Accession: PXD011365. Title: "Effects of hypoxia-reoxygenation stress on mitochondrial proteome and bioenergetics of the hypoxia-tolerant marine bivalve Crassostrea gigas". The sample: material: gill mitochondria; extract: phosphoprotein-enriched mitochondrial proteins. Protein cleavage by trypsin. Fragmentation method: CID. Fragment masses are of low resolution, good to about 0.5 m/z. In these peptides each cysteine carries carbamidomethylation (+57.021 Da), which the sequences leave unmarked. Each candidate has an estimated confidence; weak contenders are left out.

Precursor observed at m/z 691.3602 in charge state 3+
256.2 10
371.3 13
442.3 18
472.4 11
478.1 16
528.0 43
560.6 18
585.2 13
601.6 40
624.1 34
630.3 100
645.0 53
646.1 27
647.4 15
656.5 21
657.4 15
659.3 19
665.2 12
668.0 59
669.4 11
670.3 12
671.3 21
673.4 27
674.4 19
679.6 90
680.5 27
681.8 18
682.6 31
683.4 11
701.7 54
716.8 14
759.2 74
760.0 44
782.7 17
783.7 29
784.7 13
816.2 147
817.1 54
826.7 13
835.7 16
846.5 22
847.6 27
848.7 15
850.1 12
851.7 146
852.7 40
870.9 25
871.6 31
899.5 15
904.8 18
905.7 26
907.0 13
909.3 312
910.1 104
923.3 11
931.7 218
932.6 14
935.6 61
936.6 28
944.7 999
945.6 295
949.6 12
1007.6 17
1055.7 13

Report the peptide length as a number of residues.
It has 19 residues.

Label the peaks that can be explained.
y9++ (528.0) | y10++ (601.6) | y11++ (645.0) | y12++ (701.7) | y13++ (759.2) | y14++ (816.2) | y15++ (851.7) | y16++ (909.3) | y17++ (944.7) | y17+++ (630.3) | b7 (671.3) | b9 (871.6) | b13++ (679.6) | y17-H2O++ (935.6)

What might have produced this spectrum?
1. ALADANDLSFPLEPLSKDR - near certain, 99%

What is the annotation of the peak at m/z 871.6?
m/z 871.6: b9, the first 9 residues (ALADANDLS), charge 1+.